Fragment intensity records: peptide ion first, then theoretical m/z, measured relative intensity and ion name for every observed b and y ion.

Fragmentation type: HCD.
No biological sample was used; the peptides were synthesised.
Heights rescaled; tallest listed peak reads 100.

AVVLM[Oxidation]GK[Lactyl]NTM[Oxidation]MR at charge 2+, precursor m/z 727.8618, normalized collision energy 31
	171.113[100] b2
	175.119[43] y1
	270.181[81] b3
	306.159[2] y2
	383.265[15] b4
	453.195[7] y3
	463.215[2] y7++
	530.301[4] b5
	536.733[18] y8++
	554.242[18] y4
	575.286[3] b10++
	587.322[1] b6
	593.275[5] y9++
	642.809[8] y10++
	668.285[36] y5
	787.438[1] b7
	868.402[3] y6
	925.423[60] y7
	1072.458[32] y8
	1185.542[15] y9
	1284.611[3] y10

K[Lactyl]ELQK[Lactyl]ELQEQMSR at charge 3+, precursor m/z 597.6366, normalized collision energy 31
	175.119[55] y1
	261.129[4] y4++
	262.151[42] y2
	330.166[69] b2
	386.216[24] b5++
	389.679[8] y6++
	393.191[44] y3
	443.250[54] b3
	446.221[3] y7++
	450.737[16] b6++
	521.250[45] y4
	571.309[77] b4
	635.830[5] b9++
	650.293[100] y5
	699.859[2] b10++
	771.425[22] b5
	778.351[84] y6
	891.435[39] y7
	900.467[53] b6
	1013.551[5] b7
	1020.478[4] y8
	1220.594[3] y9
	1270.652[1] b9
	1398.711[4] b10

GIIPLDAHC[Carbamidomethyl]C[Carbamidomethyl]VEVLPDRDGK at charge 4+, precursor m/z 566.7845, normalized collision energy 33
	147.113[9] y1
	159.092[3] y4+++
	171.113[25] b2
	204.134[9] y2
	284.197[6] b3
	344.175[17] y6++
	400.717[4] y7++
	475.262[6] y4
	514.772[2] y9++
	552.592[1] y14+++
	590.289[4] y5
	644.322[2] y11++
	660.980[9] y17+++
	687.342[100] y6
	724.337[16] y12++
	792.867[5] y13++
	800.426[24] y7
	828.385[6] y14++
	885.898[9] y15++
	899.495[20] y8
	942.441[6] y16++
	990.967[3] y17++
	1028.537[13] y9
	1127.605[4] y10
	1287.636[3] y11
	1447.667[3] y12